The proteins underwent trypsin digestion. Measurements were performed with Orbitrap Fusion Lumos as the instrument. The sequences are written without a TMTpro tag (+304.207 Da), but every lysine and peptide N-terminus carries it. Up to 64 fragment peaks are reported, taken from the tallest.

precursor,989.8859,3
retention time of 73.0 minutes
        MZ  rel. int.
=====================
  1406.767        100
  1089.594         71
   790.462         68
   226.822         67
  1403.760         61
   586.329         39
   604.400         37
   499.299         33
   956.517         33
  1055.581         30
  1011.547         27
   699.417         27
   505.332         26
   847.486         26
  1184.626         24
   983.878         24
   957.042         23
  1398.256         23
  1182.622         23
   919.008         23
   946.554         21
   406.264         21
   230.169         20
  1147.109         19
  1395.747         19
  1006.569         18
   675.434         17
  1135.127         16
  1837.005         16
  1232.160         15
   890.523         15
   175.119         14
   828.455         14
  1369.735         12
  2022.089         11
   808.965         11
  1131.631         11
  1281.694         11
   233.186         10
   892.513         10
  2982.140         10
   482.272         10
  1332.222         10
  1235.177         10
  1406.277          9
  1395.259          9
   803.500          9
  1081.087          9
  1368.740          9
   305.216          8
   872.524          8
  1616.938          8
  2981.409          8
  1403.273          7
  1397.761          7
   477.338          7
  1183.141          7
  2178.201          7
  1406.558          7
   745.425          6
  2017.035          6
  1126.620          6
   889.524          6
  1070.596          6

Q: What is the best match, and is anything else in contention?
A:
1. TVVADGVGQGYKEVQEISPNLR 99%

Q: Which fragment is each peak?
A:
175.12 → y1
305.22 → cleaved tag
406.26 → b1
477.34 → a2
482.27 → y4-NH3
499.30 → y4
505.33 → b2
586.33 → y5
604.40 → b3
675.43 → b4
699.42 → y6
790.46 → b5
808.97 → y11²⁺
828.46 → y7
847.49 → b6
892.51 → b12²⁺
919.01 → y13²⁺
946.55 → b7
956.52 → y8
957.04 → b13²⁺
983.88 → precursor-H2O³⁺
1006.57 → b14²⁺
1011.55 → y15²⁺
1055.58 → y9
1070.60 → b15²⁺
1081.09 → y17-NH3²⁺
1089.59 → y17²⁺
1126.62 → b16-NH3²⁺
1131.63 → b9
1135.13 → b16²⁺
1147.11 → y18²⁺
1182.62 → y19²⁺
1183.14 → b17-NH3²⁺
1184.63 → y10
1232.16 → y20²⁺
1235.18 → b18²⁺
1281.69 → y21²⁺
1332.22 → b20-NH3²⁺
1616.94 → y11
1837.01 → y13
2022.09 → y15
2178.20 → y17

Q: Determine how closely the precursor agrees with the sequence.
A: The theoretical value, m/z 989.8847, yields a relative error of +1.2 ppm.